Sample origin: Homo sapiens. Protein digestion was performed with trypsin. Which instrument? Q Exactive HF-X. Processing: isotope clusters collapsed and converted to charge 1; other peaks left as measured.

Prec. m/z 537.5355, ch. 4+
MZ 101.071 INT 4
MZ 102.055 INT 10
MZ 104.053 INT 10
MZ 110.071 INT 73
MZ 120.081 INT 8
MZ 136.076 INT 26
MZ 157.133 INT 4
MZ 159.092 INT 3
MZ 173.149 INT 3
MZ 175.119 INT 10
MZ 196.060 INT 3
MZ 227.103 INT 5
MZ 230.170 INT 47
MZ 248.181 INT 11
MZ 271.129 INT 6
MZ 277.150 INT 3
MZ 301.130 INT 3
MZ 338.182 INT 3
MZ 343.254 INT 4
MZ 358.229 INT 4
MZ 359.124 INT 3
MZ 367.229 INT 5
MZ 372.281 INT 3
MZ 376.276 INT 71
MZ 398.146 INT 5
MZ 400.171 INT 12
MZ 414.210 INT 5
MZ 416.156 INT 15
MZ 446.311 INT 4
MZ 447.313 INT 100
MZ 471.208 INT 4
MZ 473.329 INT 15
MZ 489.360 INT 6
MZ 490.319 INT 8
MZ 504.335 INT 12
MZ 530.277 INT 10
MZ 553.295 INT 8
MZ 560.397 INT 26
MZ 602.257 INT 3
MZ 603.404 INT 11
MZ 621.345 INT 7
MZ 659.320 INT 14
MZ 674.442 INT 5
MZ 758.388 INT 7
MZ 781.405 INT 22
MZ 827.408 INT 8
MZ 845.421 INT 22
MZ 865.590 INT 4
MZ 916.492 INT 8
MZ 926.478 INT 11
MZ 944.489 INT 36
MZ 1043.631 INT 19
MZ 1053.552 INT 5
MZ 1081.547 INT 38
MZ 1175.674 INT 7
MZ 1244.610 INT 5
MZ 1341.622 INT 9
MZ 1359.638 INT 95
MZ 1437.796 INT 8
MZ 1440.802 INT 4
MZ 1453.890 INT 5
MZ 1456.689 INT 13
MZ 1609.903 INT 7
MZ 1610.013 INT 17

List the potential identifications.
(tmt)-QGDEVSVHYDPMIAK(tmt) [confident, 99%]

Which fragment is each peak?
* 376.276 = y1 +K(tmt)
* 447.313 = y2 +A
* 560.397 = y3 +I
* 358.229 = b1 +(tmt)-Q
* 530.277 = b3 +GD
* 659.320 = b4 +E
* 758.388 = b5 +V
* 845.421 = b6 +S
* 944.489 = b7 +V
* 1081.547 = b8 +H
* 1244.610 = b9 +Y
* 1359.638 = b10 +D
* 1456.689 = b11 +P
* 827.408 = b6-H2O
* 926.478 = b7-H2O
* 1341.622 = b10-H2O
* 916.492 = a7
* 1053.552 = a8
* 301.130 = HY internal
* 416.156 = HYD internal
* 101.071 = immonium Q
* 102.055 = immonium E
* 104.053 = immonium M
* 110.071 = immonium H
* 136.076 = immonium Y
* 230.170 = intact tag

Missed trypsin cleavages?
Missed sites: 0.

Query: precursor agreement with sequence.
-0.3 ppm, based on a calculated m/z of 537.5356.

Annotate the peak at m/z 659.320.
m/z 659.320 represents b4, namely the first 4 residues (QGDE), charge 1+.

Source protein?
Methylcrotonoyl-CoA carboxylase subunit alpha, mitochondrial (MCCC1, Q96RQ3), residues 422 to 436.